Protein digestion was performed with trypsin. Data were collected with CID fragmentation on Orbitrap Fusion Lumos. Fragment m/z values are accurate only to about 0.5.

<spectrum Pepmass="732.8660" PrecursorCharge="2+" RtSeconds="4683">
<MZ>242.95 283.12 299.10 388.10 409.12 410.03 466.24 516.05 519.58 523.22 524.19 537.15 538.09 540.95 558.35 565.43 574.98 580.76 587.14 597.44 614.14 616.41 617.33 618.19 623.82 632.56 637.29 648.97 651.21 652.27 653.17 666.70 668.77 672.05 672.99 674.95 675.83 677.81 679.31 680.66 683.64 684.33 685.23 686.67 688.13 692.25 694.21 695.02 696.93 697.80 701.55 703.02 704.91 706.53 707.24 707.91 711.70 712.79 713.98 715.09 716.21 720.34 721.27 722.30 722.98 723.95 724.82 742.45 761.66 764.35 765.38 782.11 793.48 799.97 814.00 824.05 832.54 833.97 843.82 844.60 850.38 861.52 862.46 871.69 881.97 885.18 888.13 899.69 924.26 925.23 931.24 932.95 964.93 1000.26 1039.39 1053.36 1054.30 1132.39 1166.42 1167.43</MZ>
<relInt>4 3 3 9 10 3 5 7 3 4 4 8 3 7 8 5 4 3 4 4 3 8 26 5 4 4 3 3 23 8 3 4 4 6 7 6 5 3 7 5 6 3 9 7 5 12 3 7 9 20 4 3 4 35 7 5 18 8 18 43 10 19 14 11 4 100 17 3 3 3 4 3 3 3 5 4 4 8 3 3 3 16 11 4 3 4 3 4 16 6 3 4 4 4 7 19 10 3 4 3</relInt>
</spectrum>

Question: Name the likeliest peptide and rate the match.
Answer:
  QGLLEC[Carbamidomethyl]INQSFR (0.99)

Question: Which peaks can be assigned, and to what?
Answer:
- parent-H2O 2+, 723.95
- y5, 651.21
- y8, 1053.36
- y7, 924.26
- y8 iso1, 1054.30
- y3, 409.12
- y4, 537.15
- y5 iso1, 652.27
- b9-NH3, 1039.39
- y7 iso1, 925.23
- y9, 1166.42
- b5-NH3, 524.19
- b5-H2O, 523.22
- y9 iso1, 1167.43
- b3, 299.10
- y3 iso1, 410.03
- y4 iso1, 538.09
- y6, 764.35

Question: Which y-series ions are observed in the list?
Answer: y3, y4, y5, y6, y7, y8 and y9.

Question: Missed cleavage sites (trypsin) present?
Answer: No site was missed.

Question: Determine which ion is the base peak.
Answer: m/z 723.95 corresponds to parent-H2O 2+, i.e. the whole peptide after loss of water.